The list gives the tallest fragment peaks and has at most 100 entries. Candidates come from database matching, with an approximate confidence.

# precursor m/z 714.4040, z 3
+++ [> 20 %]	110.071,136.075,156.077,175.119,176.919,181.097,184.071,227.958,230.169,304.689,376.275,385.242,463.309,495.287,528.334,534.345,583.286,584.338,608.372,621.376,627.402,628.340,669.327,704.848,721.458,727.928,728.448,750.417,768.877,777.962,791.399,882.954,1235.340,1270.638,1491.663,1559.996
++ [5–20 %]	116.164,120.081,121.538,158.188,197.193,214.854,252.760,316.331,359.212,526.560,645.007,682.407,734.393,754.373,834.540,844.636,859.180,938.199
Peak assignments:
y1 +K[+229.1629]: 376.275
y2 +S: 463.309
y3 +A: 534.345
y4 +S: 621.376
y5 +E: 750.417
b2 +[+229.1629]-QH: 495.287
b3 +I: 608.372
b3(2+): 304.689
b4 +I: 721.458
b5 +L: 834.540
imm(H): 110.071
tag ion: 230.169
Best match: [+229.1629]-QHIILNSDQLESASK[+229.1629]
Confidence in the match: firm, 99%
Competing matches: nothing close
Bonds covered: 9 of 14 | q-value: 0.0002 | Precursor neutral mass: 2140.190 Da

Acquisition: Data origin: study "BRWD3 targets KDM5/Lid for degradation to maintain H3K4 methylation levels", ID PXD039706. organism=Drosophila melanogaster. Sample conditions: material: embryos; time: 18-24 h after egg laying; extract: anti-HA immunoprecipitation; mixed conditions: BRWD3-HA IP and Oregon-R control IP, 3 replicates each. The sample was digested using trypsin. Instrument: Orbitrap Fusion, HCD.